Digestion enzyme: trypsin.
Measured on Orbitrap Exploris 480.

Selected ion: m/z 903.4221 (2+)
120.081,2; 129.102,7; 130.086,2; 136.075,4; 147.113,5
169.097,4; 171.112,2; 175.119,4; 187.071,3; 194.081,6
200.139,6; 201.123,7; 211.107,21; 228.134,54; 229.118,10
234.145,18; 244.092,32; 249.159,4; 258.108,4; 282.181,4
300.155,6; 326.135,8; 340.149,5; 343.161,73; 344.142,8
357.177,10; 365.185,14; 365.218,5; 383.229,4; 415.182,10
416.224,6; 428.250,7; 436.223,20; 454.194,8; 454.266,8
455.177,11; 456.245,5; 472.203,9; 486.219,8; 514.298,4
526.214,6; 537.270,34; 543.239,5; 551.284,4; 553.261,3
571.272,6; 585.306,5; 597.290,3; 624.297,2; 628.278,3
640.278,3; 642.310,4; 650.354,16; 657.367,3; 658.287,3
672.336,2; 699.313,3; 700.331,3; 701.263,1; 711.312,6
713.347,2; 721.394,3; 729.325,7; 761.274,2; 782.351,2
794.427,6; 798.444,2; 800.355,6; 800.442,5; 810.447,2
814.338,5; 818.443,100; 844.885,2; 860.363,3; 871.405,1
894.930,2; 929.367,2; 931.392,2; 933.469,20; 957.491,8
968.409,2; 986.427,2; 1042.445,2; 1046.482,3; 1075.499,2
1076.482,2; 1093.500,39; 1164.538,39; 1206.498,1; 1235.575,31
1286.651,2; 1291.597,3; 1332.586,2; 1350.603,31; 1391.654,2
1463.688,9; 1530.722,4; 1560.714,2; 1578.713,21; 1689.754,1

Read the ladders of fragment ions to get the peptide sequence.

The precursor sits at m/z 903.4221 with charge 2+, so the neutral mass is 1804.830 Da.

Stepping through the y ions from the C-terminus, beginning from water plus a proton (19.018):
y1 147.113: +128.095 = K
y2 234.145: +87.032 = S
y3 365.185: +131.040 = M
y4 436.223: +71.038 = A
y5 537.270: +101.047 = T
y6 650.354: +113.084 = L/I
y7 721.394: +71.040 = A
y8 818.443: +97.049 = P
y9 933.469: +115.026 = D
y10 1093.500: +160.031 = C(+57.02)
y11 1164.538: +71.038 = A
y12 1235.575: +71.037 = A
y13 1350.603: +115.028 = D
y14 1463.688: +113.085 = L/I
y15 1578.713: +115.025 = D
The last y ion falls 227.12 short of MH+, which corresponds to a gap that fits A + R, or L/I + N, or Q + V (order open)

Starting from a proton (1.007), the b series reads from the N-terminus:
b2 228.134: +227.127 = a gap that fits A + R, or L/I + N, or Q + V (order open)
b3 343.161: +115.027 = D
b4 456.245: +113.084 = L/I
b5 571.272: +115.027 = D
b6 642.310: +71.038 = A
b7 713.347: +71.037 = A

What the steps support is <227.127>DLDAAC(cam)DPALTAMSK; they leave the rest open. L stands for leucine or isoleucine, which have the same mass.

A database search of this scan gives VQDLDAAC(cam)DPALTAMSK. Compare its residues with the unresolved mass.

Gap 227.127 -> VQ (227.127)
Its calculated mass is 1804.834 Da, and the precursor gives 1804.830.

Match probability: 99%
Annotated peaks: 818.443 [y8] | 343.161 [b3] | 228.134 [b2] | 1164.538 [y11] | 1093.500 [y10] | 537.270 [y5] | 244.092 [int(QD)] | 1350.603 [y13] | 1235.575 [y12] | 211.107 [b2-NH3] | 1578.713 [y15] | 933.469 [y9] | 436.223 [y4] | 234.145 [y2] | 650.354 [y6] | 365.185 [y3] | 357.177 [int(QDL)] | 229.118 [int(DL)] | 415.182 [int(DLDA)] | 472.203 [int(QDLD)] | 1463.688 [y14] | 326.135 [b3-NH3] | 454.266 [int(PALTA)] | 201.123 [int(DL-CO)] | 428.250 [a4] | 129.102 [y1-H2O] | 200.139 [a2] | 300.155 [int(LDA)] | 571.272 [b5] | 147.113 [y1] | 585.306 [int(PALTAM)] | 456.245 [b4] | 258.108 [int(DAA)] | 282.181 [int(PAL)] | 169.097 [int(PA)] | 642.310 [b6] | 383.229 [int(PALT)] | 553.261 [b5-H2O] | 187.071 [int(DA)] | 721.394 [y7] | 844.885 [y16-H2O^2+] | 1076.482 [y10-NH3] | 1075.499 [y10-H2O] | 624.297 [b6-H2O] | 713.347 [b7] | 130.086 [y1-NH3] | 1332.586 [y13-H2O] | 1560.714 [y15-H2O] | 1689.754 [y16-NH3]